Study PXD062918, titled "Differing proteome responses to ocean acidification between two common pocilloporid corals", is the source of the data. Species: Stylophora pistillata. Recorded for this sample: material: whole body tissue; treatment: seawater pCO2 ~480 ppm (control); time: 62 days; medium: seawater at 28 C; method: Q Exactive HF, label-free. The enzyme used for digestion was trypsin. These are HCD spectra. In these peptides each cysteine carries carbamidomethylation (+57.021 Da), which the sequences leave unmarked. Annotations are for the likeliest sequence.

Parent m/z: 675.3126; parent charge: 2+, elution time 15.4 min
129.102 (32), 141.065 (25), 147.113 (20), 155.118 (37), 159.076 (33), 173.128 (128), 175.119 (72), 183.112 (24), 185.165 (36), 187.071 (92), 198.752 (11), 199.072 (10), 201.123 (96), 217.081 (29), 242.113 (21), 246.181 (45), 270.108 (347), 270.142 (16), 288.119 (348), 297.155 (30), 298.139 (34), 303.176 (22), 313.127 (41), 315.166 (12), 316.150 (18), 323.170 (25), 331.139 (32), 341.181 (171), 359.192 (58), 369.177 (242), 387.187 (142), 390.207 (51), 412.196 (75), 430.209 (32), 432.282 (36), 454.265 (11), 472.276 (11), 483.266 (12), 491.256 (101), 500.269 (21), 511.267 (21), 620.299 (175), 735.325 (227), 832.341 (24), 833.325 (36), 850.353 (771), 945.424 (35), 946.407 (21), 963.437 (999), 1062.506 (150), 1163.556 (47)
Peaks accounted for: 963.437 (y8); 850.353 (y7); 288.119 (b3); 270.108 (b3-H2O); 369.177 (b4-H2O); 735.325 (y6); 620.299 (y5); 1062.506 (y9); 387.187 (b4); 173.128 (TV-CO internal); 491.256 (y4); 201.123 (TV internal); 187.071 (b2); 175.119 (y1); 359.192 (a4); 390.207 (y3); 1163.556 (y10); 833.325 (y7-NH3); 945.424 (y8-H2O); 298.139 (DTV-H2O internal); 159.076 (a2); 217.081 (DT internal); 183.112 (TV-H2O internal); 832.341 (y7-H2O); 303.176 (y2); 946.407 (y8-NH3); 500.269 (b5); 316.150 (DTV internal); 472.276 (a5); 199.072 (DT-H2O internal)
Peptide matches:
1. ADTVIDDETSQR [0.99]
Bonds covered: 10 of 11
Protein match: Transmembrane prolyl 4-hydroxylase (P4HTM, A0A2B4RUE7)
Location: 80-91
Measured neutral mass: 1348.611 Da
Order not shown by the fragments: A1-D2